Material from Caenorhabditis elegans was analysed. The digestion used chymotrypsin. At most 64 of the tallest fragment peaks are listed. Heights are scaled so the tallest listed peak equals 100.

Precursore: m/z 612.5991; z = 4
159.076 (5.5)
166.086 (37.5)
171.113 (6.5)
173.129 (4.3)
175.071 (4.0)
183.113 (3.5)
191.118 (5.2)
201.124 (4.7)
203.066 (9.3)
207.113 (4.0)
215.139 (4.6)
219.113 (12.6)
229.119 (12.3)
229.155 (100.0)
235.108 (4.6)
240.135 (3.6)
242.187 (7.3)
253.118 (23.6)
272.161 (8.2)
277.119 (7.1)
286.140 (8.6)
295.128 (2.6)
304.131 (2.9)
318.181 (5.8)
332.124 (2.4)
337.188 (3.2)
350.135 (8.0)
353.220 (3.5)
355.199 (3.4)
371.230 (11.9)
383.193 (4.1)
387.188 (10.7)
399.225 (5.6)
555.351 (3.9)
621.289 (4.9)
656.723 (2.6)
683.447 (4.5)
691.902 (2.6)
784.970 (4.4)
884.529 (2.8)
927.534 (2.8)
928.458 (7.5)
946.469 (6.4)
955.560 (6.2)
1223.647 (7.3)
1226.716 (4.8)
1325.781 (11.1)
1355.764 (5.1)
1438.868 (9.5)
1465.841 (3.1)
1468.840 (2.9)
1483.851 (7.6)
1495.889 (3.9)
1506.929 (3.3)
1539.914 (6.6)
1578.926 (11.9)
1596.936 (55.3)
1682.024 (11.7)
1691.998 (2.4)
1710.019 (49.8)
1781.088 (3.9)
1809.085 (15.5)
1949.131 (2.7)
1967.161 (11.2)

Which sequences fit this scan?
  IKEIAKKAKDAEITGLVTGLDSF - 99%

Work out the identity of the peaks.
m/z 1596.936: b15+
m/z 1710.019: b16+
m/z 166.086: y1+
m/z 253.118: y2+
m/z 1809.085: b17+
m/z 229.119: internal LD
m/z 371.230: b3+
m/z 1578.926: b15-H2O+
m/z 1682.024: a16+
m/z 1967.161: b19+
m/z 1325.781: b12+
m/z 387.188: internal TGLD
m/z 1438.868: b13+
m/z 203.066: internal DS
m/z 286.140: internal GLD
m/z 272.161: internal ITG
m/z 350.135: y3-H2O+
m/z 242.187: b2+
m/z 1539.914: b14+
m/z 171.113: internal GL
m/z 159.076: internal TG
m/z 621.289: y6-H2O+
m/z 201.124: internal VT
m/z 235.108: y2-H2O+
m/z 215.139: internal IT
m/z 683.447: b6+
m/z 173.129: internal VT-CO
m/z 175.071: internal DS-CO
m/z 555.351: b5+
m/z 1781.088: a17+
m/z 183.113: internal VT-H2O
m/z 353.220: b3-H2O+
m/z 1949.131: b19-H2O+
m/z 1691.998: b16-H2O+

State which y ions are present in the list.
y1 and y2.